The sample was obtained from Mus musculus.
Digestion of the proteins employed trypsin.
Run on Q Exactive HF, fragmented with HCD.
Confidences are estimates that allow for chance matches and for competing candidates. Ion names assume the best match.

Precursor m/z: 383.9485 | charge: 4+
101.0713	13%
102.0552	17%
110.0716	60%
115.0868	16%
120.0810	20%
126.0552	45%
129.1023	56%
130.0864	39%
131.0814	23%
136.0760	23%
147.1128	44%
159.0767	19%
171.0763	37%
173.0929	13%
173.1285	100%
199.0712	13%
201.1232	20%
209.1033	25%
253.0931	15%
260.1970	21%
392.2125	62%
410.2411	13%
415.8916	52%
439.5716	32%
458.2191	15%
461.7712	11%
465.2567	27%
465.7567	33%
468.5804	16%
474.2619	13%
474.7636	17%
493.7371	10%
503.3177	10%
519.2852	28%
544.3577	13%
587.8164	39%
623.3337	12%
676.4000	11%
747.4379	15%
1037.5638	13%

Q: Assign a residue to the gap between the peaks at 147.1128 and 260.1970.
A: Observed difference: 113.0842. Matching residue: leucine or isoleucine (L/I). Residue mass: 113.0841.

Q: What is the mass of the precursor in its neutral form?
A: 1531.765 Da, obtained as 4 × (m/z − 1.00728).

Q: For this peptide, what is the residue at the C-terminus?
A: Lysine (K)

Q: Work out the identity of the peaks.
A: 147.1128 (y1), 260.1970 (y2), 461.7712 (y7++), 1037.5638 (y8), 519.2852 (y8++), 587.8164 (y9++), 392.2125 (y9+++), 623.3337 (y10++), 415.8916 (y10+++), 439.5716 (y11+++), 468.5804 (y12+++), 129.1023 (y1-H2O), 130.0864 (y1-NH3), 199.0712 (b2-H2O), 102.0552 (a1), 131.0814 (int(SA-CO)), 159.0767 (int(SA)), 209.1033 (int(AH)), 253.0931 (int(HD)), 110.0716 (H immonium), 136.0760 (Y immonium)

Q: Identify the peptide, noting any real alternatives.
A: ESAAHDYTLRELK
Assignment confidence: 99%
Could also be: none found

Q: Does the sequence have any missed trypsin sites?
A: Cleavage was missed after R10, for a total of 1.